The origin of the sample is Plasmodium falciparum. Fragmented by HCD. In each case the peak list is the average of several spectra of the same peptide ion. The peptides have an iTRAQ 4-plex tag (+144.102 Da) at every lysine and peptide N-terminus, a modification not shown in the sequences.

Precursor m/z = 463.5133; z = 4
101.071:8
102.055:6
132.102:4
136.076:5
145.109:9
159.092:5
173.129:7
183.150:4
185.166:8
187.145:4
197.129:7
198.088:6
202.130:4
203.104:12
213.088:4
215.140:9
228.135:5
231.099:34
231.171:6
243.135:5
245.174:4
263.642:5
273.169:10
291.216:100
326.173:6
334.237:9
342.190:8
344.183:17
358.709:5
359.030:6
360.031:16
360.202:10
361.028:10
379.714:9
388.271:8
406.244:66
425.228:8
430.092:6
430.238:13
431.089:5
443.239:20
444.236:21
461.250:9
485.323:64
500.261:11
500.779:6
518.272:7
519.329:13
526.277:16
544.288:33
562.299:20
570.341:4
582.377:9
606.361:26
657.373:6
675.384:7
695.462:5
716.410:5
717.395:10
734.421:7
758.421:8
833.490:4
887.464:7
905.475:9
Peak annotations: {"Q immonium": 101.071, "E immonium": 102.055, "cleaved tag": 145.109, "int(TL-CO)": 187.145, "int(TL-H2O)": 197.129, "b(1)": 202.130, "int(TT)": 203.104, "int(TE-H2O)": 213.088, "int(TL)": 215.140, "int(VQ)": 228.135, "int(TE)": 231.099, "int(EL)": 243.135, "a(2)": 245.174, "b(2)": 273.169, "y(1)": 291.216, "int(LTE-H2O)": 326.173, "b(3)-H2O": 342.190, "int(LTE)": 344.183, "y(5)-H2O++": 358.709, "b(3)": 360.202, "y(2)": 406.244, "b(4)-H2O": 443.239, "b(4)": 461.250, "y(3)": 519.329, "b(5)-H2O": 544.288, "b(5)": 562.299, "y(4)": 606.361, "b(6)-H2O": 657.373, "b(6)": 675.384, "y(5)-H2O": 716.410, "y(5)-NH3": 717.395, "y(5)": 734.421, "b(7)-H2O": 758.421, "y(6)": 833.490, "b(8)-H2O": 887.464, "b(8)": 905.475}
Proposed peptides:
1) GASTTLTELVQSIDK 0.99
Elemental formula: C74[13C]6H139N19[15N]2O28
Intensity explained: 65%
Bond coverage: 13 of 14
From protein: Cofilin/actin-depolymerizing factor homolog 1 (PFE0165w, Q8I467)
Protein's organism: Plasmodium falciparum